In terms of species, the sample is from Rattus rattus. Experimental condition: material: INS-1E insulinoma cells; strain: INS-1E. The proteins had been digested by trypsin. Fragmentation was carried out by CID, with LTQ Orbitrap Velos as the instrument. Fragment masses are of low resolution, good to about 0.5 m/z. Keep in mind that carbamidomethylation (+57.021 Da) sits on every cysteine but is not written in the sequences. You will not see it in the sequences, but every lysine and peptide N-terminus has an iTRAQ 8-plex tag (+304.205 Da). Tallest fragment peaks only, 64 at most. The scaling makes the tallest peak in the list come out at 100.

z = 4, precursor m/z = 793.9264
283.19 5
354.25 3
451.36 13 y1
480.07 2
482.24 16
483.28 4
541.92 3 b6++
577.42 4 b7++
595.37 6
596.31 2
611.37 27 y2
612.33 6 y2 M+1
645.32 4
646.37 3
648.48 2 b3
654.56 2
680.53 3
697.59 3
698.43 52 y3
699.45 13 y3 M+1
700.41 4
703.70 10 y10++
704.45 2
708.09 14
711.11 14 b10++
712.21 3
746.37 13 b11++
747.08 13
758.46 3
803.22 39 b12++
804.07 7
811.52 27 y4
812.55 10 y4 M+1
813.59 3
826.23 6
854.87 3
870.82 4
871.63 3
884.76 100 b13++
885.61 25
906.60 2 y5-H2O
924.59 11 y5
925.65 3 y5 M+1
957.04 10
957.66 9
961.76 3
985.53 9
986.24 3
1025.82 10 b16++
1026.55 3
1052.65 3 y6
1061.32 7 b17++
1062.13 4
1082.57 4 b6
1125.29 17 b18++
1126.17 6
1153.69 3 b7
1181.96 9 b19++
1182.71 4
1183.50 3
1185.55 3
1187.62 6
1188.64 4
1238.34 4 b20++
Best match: EVDRYDAPGIALYPGQAQLLSCK
Probability correct: 0.99
Next best: nothing close
PTMs: only the fixed ones; Chemical formula: C127[13C]14H226N36[15N]2O42S; Monoisotopic mass: 3171.6848 Da; Bonds covered: 14 of 22; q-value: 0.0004; Protein: Proton-activated chloride channel (Pacc1, Q66H28)